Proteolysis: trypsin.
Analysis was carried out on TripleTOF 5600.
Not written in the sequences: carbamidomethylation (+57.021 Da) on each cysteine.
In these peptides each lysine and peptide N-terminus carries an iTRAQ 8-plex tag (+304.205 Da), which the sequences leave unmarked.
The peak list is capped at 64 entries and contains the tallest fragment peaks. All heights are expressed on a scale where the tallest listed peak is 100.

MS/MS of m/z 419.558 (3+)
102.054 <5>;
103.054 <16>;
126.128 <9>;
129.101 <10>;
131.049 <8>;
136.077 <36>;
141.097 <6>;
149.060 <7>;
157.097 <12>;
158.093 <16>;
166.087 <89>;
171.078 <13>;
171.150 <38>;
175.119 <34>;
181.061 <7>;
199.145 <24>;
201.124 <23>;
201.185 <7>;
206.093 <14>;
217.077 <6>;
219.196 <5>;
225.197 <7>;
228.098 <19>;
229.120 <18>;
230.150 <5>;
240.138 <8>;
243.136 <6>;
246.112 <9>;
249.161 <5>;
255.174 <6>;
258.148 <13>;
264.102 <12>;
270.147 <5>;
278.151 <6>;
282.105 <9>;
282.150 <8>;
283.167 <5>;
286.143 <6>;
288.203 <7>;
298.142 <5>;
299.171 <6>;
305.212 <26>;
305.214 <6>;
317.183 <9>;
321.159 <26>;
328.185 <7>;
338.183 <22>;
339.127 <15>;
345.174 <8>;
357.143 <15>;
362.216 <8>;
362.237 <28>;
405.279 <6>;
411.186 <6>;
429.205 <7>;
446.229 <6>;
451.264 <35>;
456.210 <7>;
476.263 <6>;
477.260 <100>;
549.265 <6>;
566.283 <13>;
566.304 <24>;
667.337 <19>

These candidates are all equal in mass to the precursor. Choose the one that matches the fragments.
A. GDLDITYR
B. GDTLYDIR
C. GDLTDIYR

Option C, GDLTDIYR. b and y ions with a match: 5 for A, 5 for B and 7 for C.

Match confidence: 0.99
Peak identities: {"Y immonium": 136.077, "y1-NH3": 158.093, "y1": 175.119, "intact tag": 305.212, "y2-NH3": 321.159, "y2": 338.183, "b1": 362.237, "y3": 451.264, "b2": 477.260, "y4-NH3": 549.265, "y4": 566.283, "y5": 667.337}